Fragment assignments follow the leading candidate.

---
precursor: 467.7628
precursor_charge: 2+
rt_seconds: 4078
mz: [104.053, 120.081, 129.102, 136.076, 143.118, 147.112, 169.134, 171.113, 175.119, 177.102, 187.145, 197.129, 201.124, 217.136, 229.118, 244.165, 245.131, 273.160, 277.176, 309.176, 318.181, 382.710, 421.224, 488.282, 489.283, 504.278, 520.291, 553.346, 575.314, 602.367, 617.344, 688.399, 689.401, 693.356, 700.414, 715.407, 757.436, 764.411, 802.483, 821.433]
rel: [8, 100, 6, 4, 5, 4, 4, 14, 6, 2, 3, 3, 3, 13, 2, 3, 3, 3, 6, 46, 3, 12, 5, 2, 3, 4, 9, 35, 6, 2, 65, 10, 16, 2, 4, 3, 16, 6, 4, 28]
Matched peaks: 175.119 y1 +R, 421.224 y3 +M[Oxidation]V, 520.291 y4 +V, 617.344 y5 +P, 309.176 y5^2, 764.411 y6 +F, 382.710 y6^2, 821.433 y7 +G, 171.113 b2 +IG, 318.181 b3 +F, 553.346 y5-CH4SO, 277.176 y5-CH4SO^2, 700.414 y6-CH4SO, 757.436 y7-CH4SO, 143.118 a2, 169.134 internal-PV-CO, 197.129 internal-PV, 104.053 imm. M, 120.081 imm. F
Leading candidate: IGFPVM[Oxidation]VR
Probability correct: 99%
Alternatives: -
Modifications: oxidation on M6 | Theoretical neutral mass: 933.5106 Da | Cleavages seen: 6 of 7 | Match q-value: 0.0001 | Precursor neutral mass: 933.511 Da | Order not shown by the fragments: M6-V7

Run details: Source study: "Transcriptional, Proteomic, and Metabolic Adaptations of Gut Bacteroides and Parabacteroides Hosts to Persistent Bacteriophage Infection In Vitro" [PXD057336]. Digestion enzyme: trypsin. Acquisition details: instrument Orbitrap Exploris 480, fragmentation HCD.